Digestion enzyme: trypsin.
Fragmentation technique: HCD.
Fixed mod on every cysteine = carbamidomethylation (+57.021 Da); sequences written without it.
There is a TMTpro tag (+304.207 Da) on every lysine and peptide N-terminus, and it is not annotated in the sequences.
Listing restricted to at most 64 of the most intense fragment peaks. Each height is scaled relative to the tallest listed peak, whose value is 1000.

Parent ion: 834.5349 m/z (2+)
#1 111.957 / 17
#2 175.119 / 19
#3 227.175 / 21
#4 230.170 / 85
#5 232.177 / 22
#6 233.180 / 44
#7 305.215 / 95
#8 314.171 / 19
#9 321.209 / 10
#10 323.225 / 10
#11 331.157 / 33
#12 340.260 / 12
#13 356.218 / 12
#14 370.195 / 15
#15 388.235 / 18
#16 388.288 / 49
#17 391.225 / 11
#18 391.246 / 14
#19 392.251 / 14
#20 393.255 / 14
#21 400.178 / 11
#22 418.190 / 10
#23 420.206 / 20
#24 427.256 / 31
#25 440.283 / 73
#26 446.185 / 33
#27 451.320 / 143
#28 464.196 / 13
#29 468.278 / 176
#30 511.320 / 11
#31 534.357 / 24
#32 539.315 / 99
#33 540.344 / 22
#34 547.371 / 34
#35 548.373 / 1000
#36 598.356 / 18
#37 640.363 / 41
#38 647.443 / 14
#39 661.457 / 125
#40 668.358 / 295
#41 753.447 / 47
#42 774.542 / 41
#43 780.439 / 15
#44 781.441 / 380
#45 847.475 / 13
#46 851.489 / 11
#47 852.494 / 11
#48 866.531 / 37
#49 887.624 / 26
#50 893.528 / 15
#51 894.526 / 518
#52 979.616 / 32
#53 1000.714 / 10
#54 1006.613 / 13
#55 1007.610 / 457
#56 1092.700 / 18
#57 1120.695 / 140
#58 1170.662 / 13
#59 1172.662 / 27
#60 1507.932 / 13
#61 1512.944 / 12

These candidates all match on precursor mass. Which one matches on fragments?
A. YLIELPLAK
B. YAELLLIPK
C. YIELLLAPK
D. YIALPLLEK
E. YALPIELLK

B

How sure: 99%
Labelled peaks: internal-LL = 227.18; cleaved tag = 305.22; internal-AEL = 314.17; internal-LLL = 340.26; internal-ELL = 356.22; internal-AELL = 427.26; a1 = 440.28; y1 = 451.32; b1 = 468.28; a2 = 511.32; b2 = 539.32; y2 = 548.37; a3 = 640.36; y3 = 661.46; b3 = 668.36; a4 = 753.45; y4 = 774.54; b4 = 781.44; a5 = 866.53; y5 = 887.62; b5 = 894.53; a6 = 979.62; y6 = 1000.71; b6 = 1007.61; a7 = 1092.70; b7 = 1120.70